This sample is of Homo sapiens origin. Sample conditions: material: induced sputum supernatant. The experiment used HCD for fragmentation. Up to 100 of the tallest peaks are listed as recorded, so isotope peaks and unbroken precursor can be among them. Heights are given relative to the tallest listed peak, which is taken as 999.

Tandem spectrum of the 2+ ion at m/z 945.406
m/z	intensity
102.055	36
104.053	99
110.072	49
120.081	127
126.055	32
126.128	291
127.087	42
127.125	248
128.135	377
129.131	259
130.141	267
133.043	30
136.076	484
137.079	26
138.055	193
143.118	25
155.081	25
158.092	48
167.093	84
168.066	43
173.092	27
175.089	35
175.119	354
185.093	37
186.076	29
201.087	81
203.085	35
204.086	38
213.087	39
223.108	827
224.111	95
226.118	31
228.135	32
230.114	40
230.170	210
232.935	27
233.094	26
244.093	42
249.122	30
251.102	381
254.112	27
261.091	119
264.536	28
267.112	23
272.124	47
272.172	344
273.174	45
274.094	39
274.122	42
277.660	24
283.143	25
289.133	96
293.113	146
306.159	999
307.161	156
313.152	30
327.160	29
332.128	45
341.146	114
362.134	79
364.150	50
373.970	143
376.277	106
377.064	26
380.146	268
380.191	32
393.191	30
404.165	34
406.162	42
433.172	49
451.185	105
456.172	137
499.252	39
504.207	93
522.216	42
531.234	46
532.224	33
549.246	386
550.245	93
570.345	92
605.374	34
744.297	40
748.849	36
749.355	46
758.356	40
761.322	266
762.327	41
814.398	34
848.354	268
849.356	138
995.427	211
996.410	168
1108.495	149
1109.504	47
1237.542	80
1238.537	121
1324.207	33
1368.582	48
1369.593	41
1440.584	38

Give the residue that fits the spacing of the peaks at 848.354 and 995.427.
The step is 147.073; phenylalanine (F) has residue mass 147.068 and matches it.

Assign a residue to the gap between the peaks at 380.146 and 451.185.
With a residue mass of 71.037, alanine (A) matches the gap of 71.039.

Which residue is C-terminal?
Residue: arginine (R).

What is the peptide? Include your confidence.
1. SYEAAMELFSPDQDMR (confidence 0.99)

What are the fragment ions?
immonium E 102.055 | immonium M 104.053 | immonium F 120.081 | immonium Y 136.076 | immonium Y M+1 137.079 | y1-NH3 158.092 | internal-EA-CO 173.092 | internal-AM-CO 175.089 | y1 175.119 | internal-SP 185.093 | internal-EA 201.087 | internal-AM 203.085 | internal-PD 213.087 | a2 223.108 | a2 M+1 224.111 | b2-H2O 233.094 | internal-DQ 244.093 | b2 251.102 | internal-EAA-H2O 254.112 | internal-ME 261.091 | internal-EAA 272.124 | internal-AAM 274.122 | y2-NH3 289.133 | internal-YE 293.113 | y2 306.159 | y2 M+1 307.161 | internal-AME 332.128 | internal-PDQ 341.146 | b3-H2O 362.134 | internal-YEA 364.150 | b3 380.146 | y3-NH3 404.165 | b4-H2O 433.172 | b4 451.185 | internal-PDQD 456.172 | b5-H2O 504.207 | b5 522.216 | y4-H2O 531.234 | y4-NH3 532.224 | y4 549.246 | y4 M+1 550.245 | y6-NH3 744.297 | y6 761.322 | y6 M+1 762.327 | y7 848.354 | y7 M+1 849.356 | y8 995.427 | y9 1108.495 | y9 M+1 1109.504 | y10 1237.542 | y10 M+1 1238.537 | y11 1368.582 | y11 M+1 1369.593

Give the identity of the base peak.
That's y2 at m/z 306.159, in other words the last 2 residues (MR), charge 1+.

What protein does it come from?
Uteroglobin (SCGB1A1, P11684), residues 41 to 56.

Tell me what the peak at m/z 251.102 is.
m/z 251.102 is identified as b2, representing the first 2 residues (SY), charge 1+.

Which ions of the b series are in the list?
b2, b3, b4 and b5.